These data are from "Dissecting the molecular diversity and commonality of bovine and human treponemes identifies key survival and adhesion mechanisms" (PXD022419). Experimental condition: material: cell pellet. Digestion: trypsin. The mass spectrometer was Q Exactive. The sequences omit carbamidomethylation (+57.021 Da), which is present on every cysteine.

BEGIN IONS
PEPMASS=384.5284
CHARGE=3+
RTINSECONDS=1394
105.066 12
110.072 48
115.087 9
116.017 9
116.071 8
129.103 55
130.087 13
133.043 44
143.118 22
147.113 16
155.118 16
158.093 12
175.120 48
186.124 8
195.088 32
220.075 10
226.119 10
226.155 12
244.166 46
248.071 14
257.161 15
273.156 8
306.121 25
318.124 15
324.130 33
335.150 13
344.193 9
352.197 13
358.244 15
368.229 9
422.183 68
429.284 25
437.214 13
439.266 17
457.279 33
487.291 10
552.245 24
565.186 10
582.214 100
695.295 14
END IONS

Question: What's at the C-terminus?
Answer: Arginine, written R.

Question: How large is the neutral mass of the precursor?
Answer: The neutral mass is 1150.563 Da, from (m/z − 1.00728) × 3.

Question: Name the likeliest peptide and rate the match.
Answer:
  KGSIALCSCR: 99%

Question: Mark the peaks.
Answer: 175.120 (y_1) | 335.150 (y_2) | 422.183 (y_3) | 582.214 (y_4) | 695.295 (y_5) | 186.124 (b_2) | 273.156 (b_3) | 457.279 (b_5) | 158.093 (y_1-NH3) | 318.124 (y_2-NH3) | 565.186 (y_4-NH3) | 368.229 (b_4-H2O) | 439.266 (b_5-H2O) | 429.284 (a_5) | 133.043 (Imm-C(cam))
Another precursor seems to contribute: HGELDLDKPK [z=3] - 147.113 (y_1) | 195.088 (b_2) | 244.166 (y_2) | 324.130 (b_3) | 437.214 (b_4) | 487.291 (y_4) | 552.245 (b_5)